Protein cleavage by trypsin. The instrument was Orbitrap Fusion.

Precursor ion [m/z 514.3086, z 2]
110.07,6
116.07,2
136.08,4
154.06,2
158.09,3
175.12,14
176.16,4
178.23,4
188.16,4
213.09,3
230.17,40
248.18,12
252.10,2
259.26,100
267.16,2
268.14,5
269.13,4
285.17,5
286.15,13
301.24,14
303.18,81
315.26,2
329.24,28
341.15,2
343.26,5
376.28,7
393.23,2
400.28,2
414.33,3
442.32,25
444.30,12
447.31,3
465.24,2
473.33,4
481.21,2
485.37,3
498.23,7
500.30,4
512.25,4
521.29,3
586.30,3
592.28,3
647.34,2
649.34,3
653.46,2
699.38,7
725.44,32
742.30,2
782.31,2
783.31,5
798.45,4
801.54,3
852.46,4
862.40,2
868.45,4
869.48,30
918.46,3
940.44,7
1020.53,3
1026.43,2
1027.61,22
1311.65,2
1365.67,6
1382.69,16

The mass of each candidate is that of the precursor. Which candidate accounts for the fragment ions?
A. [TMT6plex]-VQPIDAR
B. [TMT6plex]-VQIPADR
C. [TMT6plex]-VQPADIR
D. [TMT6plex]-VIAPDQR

Best fit: D
Totals of matched b and y ions: 3 for A, 3 for B, 3 for C and 7 for D.

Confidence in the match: 98%
What each peak is:
175.12: y1
303.18: y2
586.30: y5
699.38: y6
329.24: b1
442.32: b2
725.44: b5
158.09: y1-NH3
285.17: y2-H2O
286.15: y2-NH3
498.23: y4-NH3
301.24: a1
414.33: a2
485.37: a3
1027.61: p
341.15: int. PDQ
230.17: whole tag